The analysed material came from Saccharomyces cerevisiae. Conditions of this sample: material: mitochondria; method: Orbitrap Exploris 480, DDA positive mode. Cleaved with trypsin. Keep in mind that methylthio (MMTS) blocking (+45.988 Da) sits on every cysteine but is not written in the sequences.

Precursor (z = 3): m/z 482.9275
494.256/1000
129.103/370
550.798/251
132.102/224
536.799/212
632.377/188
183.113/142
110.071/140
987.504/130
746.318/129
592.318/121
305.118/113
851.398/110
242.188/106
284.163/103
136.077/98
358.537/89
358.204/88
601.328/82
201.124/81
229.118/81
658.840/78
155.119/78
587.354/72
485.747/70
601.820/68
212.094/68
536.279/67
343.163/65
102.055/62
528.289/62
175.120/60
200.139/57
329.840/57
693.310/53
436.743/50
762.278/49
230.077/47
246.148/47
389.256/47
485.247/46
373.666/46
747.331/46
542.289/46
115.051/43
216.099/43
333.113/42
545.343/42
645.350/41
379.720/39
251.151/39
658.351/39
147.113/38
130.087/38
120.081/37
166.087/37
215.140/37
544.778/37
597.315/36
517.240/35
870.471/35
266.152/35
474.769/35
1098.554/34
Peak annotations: y1 +L at 132.102 | y2 +N at 246.148 | b2 +LK at 242.188 | b5 +HEH at 645.350 | b6++ +L at 379.720 | b7++ +N at 436.743 | b8 +D at 987.504 | b8++ at 494.256 | b9++ +I at 550.798 | b10++ +T at 601.328 | b11++ +N at 658.351 | y2-NH3 at 229.118 | y11-NH3++ at 658.840 | b8-H2O++ at 485.247 | b8-NH3++ at 485.747 | b9-NH3++ at 542.289 | b10-H2O++ at 592.318 | IT internal at 215.140 | TN internal at 216.099 | ND internal at 230.077 | HL internal at 251.151 | LND internal at 343.163 | imm(E) at 102.055 | imm(H) at 110.071
Best hit: LKHEHLNDITNL, probability 99%
Modified residues: none
Chemical formula: C63H103N19O20
Error: -1.4 ppm
Source protein: Acetolactate synthase small subunit, mitochondrial (ILV6, P25605)
Species: Saccharomyces cerevisiae
Neutral mass: 1445.761 Da
Residues the ladder does not order: L1-K2, H3-H5